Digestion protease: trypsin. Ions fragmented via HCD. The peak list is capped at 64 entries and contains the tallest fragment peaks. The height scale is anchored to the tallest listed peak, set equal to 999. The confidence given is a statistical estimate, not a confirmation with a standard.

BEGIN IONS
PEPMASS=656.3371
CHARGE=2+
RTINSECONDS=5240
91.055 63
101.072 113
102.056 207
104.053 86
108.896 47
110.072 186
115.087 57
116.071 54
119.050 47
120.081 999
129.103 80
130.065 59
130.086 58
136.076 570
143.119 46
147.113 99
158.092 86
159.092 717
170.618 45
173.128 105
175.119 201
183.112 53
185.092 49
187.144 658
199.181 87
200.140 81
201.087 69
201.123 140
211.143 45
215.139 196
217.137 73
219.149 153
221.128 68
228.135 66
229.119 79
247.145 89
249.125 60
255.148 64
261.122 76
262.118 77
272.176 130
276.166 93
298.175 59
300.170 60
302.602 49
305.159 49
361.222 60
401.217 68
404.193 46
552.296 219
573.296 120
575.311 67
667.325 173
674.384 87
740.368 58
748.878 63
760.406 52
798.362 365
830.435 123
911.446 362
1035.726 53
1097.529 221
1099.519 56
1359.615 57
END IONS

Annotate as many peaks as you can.
175.12: y1 +R
552.30: y4 +VMF
667.33: y5 +D
798.36: y6 +M
911.45: y7 +L
1097.53: y8 +W
215.14: b2 +TL
401.22: b3 +W
158.09: y1-NH3
305.16: y2-NH3
187.14: a2
272.18: int(LW-CO)
300.17: int(LW)
104.05: M immonium
120.08: F immonium
159.09: W immonium

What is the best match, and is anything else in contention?
TLWLMDVMFR (prob. 0.99)

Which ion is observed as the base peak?
Peak m/z 120.081 -> F immonium: the immonium ion of phenylalanine.

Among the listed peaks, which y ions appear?
y1, y4, y5, y6, y7 and y8.

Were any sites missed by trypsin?
No.